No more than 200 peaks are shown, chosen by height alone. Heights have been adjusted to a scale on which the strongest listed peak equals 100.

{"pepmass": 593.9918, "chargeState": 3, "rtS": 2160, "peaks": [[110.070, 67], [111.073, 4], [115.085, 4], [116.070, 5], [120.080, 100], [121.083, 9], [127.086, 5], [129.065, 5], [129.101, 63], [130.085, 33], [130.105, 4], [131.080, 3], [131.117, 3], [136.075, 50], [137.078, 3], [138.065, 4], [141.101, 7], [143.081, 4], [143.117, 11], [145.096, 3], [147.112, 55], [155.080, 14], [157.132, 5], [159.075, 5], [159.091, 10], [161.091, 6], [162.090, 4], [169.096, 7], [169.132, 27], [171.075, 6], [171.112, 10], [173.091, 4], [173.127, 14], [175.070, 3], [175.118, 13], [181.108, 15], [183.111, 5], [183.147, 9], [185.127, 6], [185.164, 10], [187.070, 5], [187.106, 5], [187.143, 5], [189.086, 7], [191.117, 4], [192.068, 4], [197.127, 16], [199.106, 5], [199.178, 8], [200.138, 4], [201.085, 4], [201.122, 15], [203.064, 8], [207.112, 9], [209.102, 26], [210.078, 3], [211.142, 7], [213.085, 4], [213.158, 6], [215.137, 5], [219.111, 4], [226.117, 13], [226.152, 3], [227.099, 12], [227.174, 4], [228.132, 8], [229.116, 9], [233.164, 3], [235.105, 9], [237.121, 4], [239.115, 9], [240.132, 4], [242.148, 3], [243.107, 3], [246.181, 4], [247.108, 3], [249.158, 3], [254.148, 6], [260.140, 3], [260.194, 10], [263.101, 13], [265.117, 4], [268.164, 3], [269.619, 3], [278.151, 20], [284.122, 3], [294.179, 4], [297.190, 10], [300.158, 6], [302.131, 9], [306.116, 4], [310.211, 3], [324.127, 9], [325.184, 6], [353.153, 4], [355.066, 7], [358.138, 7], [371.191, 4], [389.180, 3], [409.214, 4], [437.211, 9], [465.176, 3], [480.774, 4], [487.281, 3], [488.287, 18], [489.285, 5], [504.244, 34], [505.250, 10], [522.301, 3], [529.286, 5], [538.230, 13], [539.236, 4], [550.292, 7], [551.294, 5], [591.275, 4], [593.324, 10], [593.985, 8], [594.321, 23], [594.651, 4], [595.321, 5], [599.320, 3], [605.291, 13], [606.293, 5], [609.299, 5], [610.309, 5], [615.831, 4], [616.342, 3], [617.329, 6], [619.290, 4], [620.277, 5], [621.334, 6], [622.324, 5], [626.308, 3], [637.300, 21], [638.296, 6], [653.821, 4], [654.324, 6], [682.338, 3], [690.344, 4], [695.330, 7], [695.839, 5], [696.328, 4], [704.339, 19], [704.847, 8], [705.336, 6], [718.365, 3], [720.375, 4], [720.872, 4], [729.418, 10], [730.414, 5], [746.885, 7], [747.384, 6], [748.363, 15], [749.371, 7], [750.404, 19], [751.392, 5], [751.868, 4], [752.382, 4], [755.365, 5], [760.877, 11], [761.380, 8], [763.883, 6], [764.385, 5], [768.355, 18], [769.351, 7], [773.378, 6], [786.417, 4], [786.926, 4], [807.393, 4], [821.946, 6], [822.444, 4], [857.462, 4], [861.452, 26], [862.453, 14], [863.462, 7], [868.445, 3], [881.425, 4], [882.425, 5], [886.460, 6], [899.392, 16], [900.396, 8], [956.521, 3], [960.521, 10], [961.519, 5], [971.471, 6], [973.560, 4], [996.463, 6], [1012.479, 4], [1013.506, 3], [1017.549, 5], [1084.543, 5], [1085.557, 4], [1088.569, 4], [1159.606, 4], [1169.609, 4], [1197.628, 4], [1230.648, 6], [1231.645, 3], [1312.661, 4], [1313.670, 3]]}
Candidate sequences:
* HADLLAADLDRDTLLK, 50%
* HADLLAADLDRDTLIK, 50%
Peak assignments (first sequence): 110.070: immonium H | 129.101: y1-H2O | 147.112: y1 | 130.085: y1-NH3 | 209.102: b2 | 704.339: b13++ | 181.108: a2 | 760.877: b14++ | 260.194: y2 | 324.127: b3 | 437.211: b4 | 593.985: precursor+++ | 761.380: b14++ isotope | 704.847: b13++ isotope | 695.330: b13-H2O++ | 550.292: b5 | 621.334: b6 | 1230.648: y11 | 654.324: b12++ isotope | 821.946: y15++ | 551.294: b5 isotope | 187.143: y3++ | 807.393: b8 | 653.821: b12++ | 219.111: b4++ | 130.105: y1-H2O isotope | 615.831: y11++ | 822.444: y15++ isotope | 409.214: a4 | 306.116: b3-H2O | 371.191: LAAD internal | 973.560: y8 | 111.073: immonium H isotope | 751.868: b14-H2O++ | 1231.645: y11 isotope | 487.281: y8++ | 522.301: a5 | 956.521: y8-NH3
Probably co-isolated: THNQGVFDIYTPEMK [z=3] - 278.151: y2 | 353.153: b3 | 504.244: y4 | 538.230: b5 | 605.291: y5 | 637.300: b6 | 768.355: y6 | 899.392: b8 | 996.463: y8 | 1012.479: b9

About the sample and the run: Recorded for this sample: organism: human gut metagenome; material: feces (ex vivo cultured gut microbiota). Digestion was done with trypsin. MS2 spectra: HCD, acquired on Orbitrap Exploris 480.